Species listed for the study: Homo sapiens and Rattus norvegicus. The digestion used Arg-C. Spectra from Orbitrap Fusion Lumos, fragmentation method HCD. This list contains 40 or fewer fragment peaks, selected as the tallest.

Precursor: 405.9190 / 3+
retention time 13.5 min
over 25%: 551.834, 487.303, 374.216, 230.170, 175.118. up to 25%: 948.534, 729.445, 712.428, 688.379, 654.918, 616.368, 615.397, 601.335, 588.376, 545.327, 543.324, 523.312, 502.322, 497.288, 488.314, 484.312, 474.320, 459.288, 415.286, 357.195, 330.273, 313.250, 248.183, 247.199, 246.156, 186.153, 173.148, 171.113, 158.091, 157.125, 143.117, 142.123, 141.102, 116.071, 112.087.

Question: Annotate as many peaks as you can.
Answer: R-NH3 immonium at 112.09 | a2 at 143.12 | y1-NH3 at 158.09 | b2 at 171.11 | y1 at 175.12 | whole tag at 230.17 | y2 at 246.16 | y3-NH3 at 357.20 | y3 at 374.22 | int GK[+229.1629] at 415.29 | int GK[+229.1629]S-H2O at 484.31 | y4 at 487.30 | int GK[+229.1629]S at 502.32 | y7²⁺ at 523.31 | y8-NH3²⁺ at 543.32 | y8²⁺ at 551.83 | y5 at 601.34 | b4 at 615.40 | y6 at 688.38 | b5-NH3 at 712.43 | b5 at 729.45

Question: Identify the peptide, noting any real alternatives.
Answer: LGK[+229.1629]SNIQAR
Conf.: 0.99
Alternatives: none close

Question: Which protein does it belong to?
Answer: Chromatin target of PRMT1 protein (CHTOP, Q9Y3Y2, Homo sapiens), residues 79 to 87; the same sequence is also encoded elsewhere (other genes: 2).